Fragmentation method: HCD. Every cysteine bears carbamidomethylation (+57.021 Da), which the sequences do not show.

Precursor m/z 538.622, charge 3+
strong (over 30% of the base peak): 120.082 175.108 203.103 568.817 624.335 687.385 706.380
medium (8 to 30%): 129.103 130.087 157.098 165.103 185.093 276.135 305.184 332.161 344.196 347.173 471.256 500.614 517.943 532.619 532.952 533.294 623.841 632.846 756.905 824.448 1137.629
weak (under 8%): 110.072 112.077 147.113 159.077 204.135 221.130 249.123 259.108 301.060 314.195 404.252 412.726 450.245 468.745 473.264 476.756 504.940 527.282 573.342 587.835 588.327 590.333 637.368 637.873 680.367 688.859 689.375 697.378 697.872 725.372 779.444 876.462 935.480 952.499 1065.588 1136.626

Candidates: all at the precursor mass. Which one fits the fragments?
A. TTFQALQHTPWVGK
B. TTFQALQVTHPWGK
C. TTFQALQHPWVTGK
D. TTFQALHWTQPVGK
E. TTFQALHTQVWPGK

C.

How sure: 0.99
Peak identities: 706.380 is y12(2+); 568.817 is y10(2+); 175.108 is a2; 203.103 is b2; 687.385 is y6; 624.335 is y11-NH3(2+); 120.082 is immonium F; 632.846 is y11(2+); 130.087 is y1-NH3; 276.135 is int. FQ; 533.294 is y9(2+); 471.256 is y12(3+); 305.184 is y3; 756.905 is y13(2+); 532.952 is precursor-H2O(3+)+i; 824.448 is y7; 129.103 is y1-H2O; 623.841 is y11-H2O(2+); 332.161 is b3-H2O; 185.093 is b2-H2O; 532.619 is precursor-H2O(3+); 344.196 is y6(2+); 347.173 is int. FQA; 1137.629 is y10+i; 221.130 is int. TF-CO; 204.135 is y2; 1136.626 is y10; 725.372 is b13-H2O(2+); 1065.588 is y9; 952.499 is y8; 110.072 is immonium H; 412.726 is y7(2+); 476.756 is y8(2+); 450.245 is int. ALQH; 147.113 is y1; 159.077 is int. TG; 697.872 is y12-NH3(2+); 504.940 is y13(3+); 697.378 is y12-H2O(2+); 249.123 is int. TF; 935.480 is y8-NH3; 590.333 is y5; 404.252 is y4